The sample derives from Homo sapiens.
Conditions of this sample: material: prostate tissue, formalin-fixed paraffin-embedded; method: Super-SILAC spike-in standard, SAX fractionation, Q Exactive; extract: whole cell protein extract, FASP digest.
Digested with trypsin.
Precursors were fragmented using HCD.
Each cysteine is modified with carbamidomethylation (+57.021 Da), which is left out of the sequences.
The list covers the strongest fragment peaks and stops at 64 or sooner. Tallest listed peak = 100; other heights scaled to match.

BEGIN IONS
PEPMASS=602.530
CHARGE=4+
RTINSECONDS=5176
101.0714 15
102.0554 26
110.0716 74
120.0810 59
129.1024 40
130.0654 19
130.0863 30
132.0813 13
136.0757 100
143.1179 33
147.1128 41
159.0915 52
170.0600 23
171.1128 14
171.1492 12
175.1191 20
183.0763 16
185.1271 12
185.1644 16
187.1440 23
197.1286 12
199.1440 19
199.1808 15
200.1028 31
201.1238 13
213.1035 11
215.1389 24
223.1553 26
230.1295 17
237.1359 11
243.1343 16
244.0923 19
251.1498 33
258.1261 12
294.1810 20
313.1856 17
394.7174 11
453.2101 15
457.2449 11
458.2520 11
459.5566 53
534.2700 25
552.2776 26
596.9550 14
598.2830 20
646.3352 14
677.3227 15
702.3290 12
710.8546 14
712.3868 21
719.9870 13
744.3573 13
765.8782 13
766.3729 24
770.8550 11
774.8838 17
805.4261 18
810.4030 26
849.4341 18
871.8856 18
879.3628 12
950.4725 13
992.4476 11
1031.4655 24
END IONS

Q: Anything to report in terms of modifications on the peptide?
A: Yes, the following: deamidation on N12.

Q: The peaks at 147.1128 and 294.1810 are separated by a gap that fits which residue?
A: They sit 147.0682 apart, and that matches phenylalanine (F) (residue mass 147.0684).

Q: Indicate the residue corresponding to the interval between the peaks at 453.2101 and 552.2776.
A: Peak-to-peak difference 99.0675; matches valine (V), residue mass 99.0684.

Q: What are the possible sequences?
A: HLDSVLSDHTRN(+0.98)SAEGTEYFK - 90%

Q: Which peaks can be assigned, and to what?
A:
m/z 147.1128: y1 +K
m/z 294.1810: y2 +F
m/z 457.2449: y3 +Y
m/z 744.3573: y6 +GTE
m/z 1031.4655: y9 +SAE
m/z 702.3290: y12++ +TRN(+0.98)
m/z 770.8550: y13++ +H
m/z 871.8856: y15++ +SD
m/z 251.1498: b2 +HL
m/z 453.2101: b4 +DS
m/z 552.2776: b5 +V
m/z 459.5566: b12+++
m/z 129.1024: y1-H2O
m/z 130.0863: y1-NH3
m/z 534.2700: b5-H2O
m/z 223.1553: a2
m/z 598.2830: p-NH3++++
m/z 201.1238: int. LS
m/z 102.0554: imm. E
m/z 110.0716: imm. H
m/z 120.0810: imm. F
m/z 136.0757: imm. Y